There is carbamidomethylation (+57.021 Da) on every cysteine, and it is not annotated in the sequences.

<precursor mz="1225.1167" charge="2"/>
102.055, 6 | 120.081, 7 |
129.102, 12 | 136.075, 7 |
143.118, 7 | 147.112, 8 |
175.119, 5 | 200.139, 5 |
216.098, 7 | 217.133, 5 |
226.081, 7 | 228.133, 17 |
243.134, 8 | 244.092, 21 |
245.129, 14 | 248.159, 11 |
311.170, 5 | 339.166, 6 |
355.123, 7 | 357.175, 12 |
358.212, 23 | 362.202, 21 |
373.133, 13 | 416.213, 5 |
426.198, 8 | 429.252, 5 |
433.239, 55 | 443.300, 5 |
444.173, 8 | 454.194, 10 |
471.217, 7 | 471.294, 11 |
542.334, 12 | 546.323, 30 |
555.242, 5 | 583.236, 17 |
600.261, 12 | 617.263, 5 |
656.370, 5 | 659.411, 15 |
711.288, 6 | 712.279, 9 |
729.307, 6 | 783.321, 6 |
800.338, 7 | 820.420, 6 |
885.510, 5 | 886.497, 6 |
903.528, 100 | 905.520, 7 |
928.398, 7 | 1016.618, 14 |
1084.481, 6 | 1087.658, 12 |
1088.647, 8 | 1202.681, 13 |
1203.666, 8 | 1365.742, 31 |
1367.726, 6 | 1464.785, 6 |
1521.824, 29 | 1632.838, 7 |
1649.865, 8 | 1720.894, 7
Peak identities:
mz,ion
147.11,y1 +K
248.16,y2 +T
362.20,y3 +N
433.24,y4 +A
546.32,y5 +I
659.41,y6 +L
903.53,y8 +PF
1016.62,y9 +L
1087.66,y10 +A
1202.68,y11 +D
1365.74,y12 +Y
1464.79,y13 +V
1521.82,y14 +G
1649.87,y15 +Q
228.13,b3 +GGL
357.18,b4 +E
471.22,b5 +N
600.26,b6 +E
729.31,b7 +E
800.34,b8 +A
928.40,b9 +Q
1084.48,b11 +GV
129.10,y1-H2O
416.21,y4-NH3
885.51,y8-H2O
886.50,y8-NH3
1632.84,y15-NH3
339.17,b4-H2O
454.19,b5-NH3
583.24,b6-NH3
711.29,b7-H2O
712.28,b7-NH3
783.32,b8-NH3
200.14,a3
216.10,int(NT)
217.13,int(PF-CO)
226.08,int(EN-H2O)
243.13,int(LE)
244.09,int(EN)
245.13,int(PF)
355.12,int(ENE-H2O)
358.21,int(LPF)
373.13,int(ENE)
444.17,int(NEEA)
471.29,int(LPFL)
542.33,int(PFLIA)
656.37,int(PFLIAN)
102.06,E immonium
120.08,F immonium
136.08,Y immonium
Proposed peptide: GGLENEEAQGVYDALPFLIANTK [99%]
Modified residues: none
Precursor error: +0.6 ppm
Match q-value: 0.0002

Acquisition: Digestion was done with trypsin. Setup: Q Exactive HF, HCD.